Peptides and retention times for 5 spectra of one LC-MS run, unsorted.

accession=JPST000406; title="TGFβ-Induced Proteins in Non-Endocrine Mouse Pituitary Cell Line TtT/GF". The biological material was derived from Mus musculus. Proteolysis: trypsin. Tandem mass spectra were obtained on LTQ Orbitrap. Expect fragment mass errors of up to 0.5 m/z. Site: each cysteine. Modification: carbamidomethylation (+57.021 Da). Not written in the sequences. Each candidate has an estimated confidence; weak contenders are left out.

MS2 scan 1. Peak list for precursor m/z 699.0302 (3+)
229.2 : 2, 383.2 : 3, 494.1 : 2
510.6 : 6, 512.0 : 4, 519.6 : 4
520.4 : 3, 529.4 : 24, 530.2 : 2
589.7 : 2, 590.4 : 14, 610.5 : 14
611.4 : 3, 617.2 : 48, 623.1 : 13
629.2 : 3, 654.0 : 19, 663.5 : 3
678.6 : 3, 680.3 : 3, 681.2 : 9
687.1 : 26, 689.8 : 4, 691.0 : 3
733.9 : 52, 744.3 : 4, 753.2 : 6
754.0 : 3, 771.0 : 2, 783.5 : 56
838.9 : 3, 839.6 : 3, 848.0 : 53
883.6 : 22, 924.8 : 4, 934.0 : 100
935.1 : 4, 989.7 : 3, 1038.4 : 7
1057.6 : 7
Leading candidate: VETAEVCSR[Label:13C(6)]PQELPQSPR[Label:13C(6)] (confidence 0.99)
What each peak is:
b2: 229.2
b4-H2O: 383.2
y9++: 529.4
y5: 590.4
y10++: 610.5
y16-H2O+++: 617.2
y16+++: 623.1
b6: 629.2
y11++: 654.0
y12++: 733.9
y13++: 783.5
y14++: 848.0
y15++: 883.6
y16++: 934.0
b9: 1038.4
y9: 1057.6
tR = 36.4 min

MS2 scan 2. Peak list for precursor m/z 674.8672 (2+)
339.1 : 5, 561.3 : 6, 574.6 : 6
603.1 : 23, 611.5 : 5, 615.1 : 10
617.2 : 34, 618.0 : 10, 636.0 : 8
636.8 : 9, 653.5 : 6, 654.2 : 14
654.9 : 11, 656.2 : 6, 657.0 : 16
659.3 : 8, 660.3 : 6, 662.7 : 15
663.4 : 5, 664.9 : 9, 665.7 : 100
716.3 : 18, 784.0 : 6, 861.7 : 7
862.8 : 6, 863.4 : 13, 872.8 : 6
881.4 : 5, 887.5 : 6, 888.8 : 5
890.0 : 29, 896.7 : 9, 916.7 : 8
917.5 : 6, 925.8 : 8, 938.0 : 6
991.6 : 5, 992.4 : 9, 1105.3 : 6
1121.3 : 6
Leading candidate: ENLEFIDVHVK[Label:13C(6)] (confidence 0.99)
What each peak is:
b3-H2O: 339.1
y5: 603.1
b5-H2O: 615.1
precursor-H2O++: 665.7
y6: 716.3
y7: 863.4
y8: 992.4
tR = 59.2 min

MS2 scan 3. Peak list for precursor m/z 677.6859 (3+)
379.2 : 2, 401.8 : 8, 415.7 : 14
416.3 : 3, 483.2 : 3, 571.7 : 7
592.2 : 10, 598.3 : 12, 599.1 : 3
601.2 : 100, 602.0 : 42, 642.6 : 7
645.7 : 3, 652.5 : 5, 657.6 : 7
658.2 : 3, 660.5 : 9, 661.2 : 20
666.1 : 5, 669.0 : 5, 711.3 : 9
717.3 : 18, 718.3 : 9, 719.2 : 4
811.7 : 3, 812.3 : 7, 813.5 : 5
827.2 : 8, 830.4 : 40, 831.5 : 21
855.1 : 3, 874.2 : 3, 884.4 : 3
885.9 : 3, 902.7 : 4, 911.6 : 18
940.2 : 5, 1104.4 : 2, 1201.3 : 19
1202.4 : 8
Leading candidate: QLHPQLLPDDYLDCLGK[Label:13C(6)] (confidence 0.99)
What each peak is:
b3: 379.2
b7++: 415.7
y4: 483.2
y10-H2O++: 592.2
y5: 598.3
y5 iso1: 599.1
y10++: 601.2
y11++: 658.2
b11++: 661.2
y6: 711.3
b6 or b12++: 717.3
y14++: 827.2
b7: 830.4
b7 iso1: 831.5
b14++: 855.1
y7: 874.2
b15++: 911.6
b16++: 940.2
y9: 1104.4
tR = 74.3 min

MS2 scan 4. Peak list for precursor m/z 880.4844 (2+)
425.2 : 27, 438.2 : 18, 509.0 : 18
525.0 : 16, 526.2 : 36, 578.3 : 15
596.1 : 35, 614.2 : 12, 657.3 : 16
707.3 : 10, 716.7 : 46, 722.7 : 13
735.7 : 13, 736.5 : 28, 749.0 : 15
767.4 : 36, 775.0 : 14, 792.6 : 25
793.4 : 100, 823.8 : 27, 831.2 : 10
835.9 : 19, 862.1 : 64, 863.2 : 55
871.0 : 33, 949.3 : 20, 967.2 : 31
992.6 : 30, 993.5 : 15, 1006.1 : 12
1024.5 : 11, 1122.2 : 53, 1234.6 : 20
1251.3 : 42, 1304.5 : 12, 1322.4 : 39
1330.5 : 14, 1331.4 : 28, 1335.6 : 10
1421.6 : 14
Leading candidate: LPQVAEEISGPLTSANK[Label:13C(6)] (confidence 0.99)
What each peak is:
y4: 425.2
b4: 438.2
b5 or y5-NH3: 509.0
y5: 526.2
y7: 736.5
b7: 767.4
y8: 793.4
y16++: 823.8
precursor-H2O++: 871.0
b9: 967.2
b10: 1024.5
y11: 1122.2
b12: 1234.6
y12: 1251.3
y13: 1322.4
b13: 1335.6
y14: 1421.6
tR = 70.2 min

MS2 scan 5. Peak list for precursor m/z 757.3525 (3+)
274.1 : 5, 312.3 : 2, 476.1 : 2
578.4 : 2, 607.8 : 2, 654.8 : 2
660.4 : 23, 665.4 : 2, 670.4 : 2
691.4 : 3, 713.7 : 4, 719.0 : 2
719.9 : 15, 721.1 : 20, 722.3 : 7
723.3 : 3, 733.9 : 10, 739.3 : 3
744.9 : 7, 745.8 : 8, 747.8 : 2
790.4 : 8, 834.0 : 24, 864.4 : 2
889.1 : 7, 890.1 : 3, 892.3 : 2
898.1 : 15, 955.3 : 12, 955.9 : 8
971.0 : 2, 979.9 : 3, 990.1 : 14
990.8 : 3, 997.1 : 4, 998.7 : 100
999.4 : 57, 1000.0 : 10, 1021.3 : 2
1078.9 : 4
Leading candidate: LCSDQSLNTMVEAVGSHEMR[Label:13C(6)] (confidence 0.99)
What each peak is:
b2: 274.1
y2: 312.3
b4: 476.1
y4: 578.4
y5: 665.4
b6: 691.4
y19+++: 719.9
y13++: 733.9
y14++: 790.4
y15++: 834.0
y8: 892.3
y16++: 898.1
y17++: 955.3
b18-H2O++: 971.0
b18++: 979.9
y18-H2O++: 990.1
y18++: 998.7
y19++: 1078.9
tR = 70.5 min